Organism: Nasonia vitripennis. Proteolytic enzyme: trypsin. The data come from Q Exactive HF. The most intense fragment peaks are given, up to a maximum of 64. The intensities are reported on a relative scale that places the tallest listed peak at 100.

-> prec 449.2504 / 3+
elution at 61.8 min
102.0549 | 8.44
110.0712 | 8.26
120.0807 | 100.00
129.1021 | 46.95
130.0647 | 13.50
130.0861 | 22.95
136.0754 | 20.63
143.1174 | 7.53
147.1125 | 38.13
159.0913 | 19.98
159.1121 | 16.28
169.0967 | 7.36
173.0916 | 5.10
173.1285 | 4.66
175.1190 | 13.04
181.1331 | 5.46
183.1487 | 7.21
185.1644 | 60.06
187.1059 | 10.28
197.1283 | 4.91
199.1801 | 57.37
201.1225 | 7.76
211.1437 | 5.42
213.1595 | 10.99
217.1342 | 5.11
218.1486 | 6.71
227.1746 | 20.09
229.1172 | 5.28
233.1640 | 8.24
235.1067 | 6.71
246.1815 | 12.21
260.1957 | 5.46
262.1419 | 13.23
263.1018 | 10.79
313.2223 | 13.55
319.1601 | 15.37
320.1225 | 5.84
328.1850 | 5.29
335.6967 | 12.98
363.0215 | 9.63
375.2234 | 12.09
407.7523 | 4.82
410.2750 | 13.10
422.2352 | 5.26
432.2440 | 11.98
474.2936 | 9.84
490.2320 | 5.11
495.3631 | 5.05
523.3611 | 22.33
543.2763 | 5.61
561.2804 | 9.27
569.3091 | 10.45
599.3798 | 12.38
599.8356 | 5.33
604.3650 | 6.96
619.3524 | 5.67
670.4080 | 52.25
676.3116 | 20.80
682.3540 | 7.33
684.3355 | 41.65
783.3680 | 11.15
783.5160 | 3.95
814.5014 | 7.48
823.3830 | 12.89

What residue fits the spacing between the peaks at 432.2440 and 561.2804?
The interval measures 129.0364 and matches glutamate (E), residue mass 129.0426.

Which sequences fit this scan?
KLAPIFDELGDK
Probability: 99%

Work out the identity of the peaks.
147.11 y1 +K, 262.14 y2 +D, 319.16 y3 +G, 432.24 y4 +L, 561.28 y5 +E, 676.31 y6 +D, 823.38 y7 +F, 313.22 b3 +KLA, 410.28 b4 +P, 523.36 b5 +I, 129.10 y1-H2O, 130.09 y1-NH3, 543.28 y5-H2O, 197.13 b4-NH3 2+, 495.36 a5, 102.05 imm(E), 120.08 imm(F)
Likely interfering peptide: LVDFGFAK/2 at m/z 448.75, with 213.16 b2, 218.15 y2, 328.19 b3, 422.24 y4, 569.31 y5, 684.34 y6